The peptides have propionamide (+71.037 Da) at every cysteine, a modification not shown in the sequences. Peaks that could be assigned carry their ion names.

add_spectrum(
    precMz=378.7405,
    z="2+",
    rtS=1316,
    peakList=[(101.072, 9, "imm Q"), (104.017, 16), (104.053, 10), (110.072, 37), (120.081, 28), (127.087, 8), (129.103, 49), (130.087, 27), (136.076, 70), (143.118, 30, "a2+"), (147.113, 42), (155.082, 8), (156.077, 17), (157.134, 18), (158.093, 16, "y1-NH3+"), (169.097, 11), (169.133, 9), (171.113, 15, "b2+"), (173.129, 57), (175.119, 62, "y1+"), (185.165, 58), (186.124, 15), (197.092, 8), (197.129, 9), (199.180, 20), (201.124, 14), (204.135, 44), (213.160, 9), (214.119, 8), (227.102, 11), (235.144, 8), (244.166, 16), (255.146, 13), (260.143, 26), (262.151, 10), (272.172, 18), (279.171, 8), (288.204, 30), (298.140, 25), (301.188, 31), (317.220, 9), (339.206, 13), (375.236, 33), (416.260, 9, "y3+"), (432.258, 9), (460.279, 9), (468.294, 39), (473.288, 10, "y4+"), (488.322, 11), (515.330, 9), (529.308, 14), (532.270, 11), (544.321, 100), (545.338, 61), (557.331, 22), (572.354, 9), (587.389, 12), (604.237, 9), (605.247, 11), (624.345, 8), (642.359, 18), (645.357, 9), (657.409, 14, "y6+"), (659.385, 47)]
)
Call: VAIGLQR, probability 30%; else VIGVVNR, probability 20%; else VIGLQAR, probability 20%; else another sequence or form, probability 30%
Different peptides fit this precursor.
Observed mass: 755.466 Da

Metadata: The digesting enzyme was trypsin. Mass spectrometer: Q Exactive.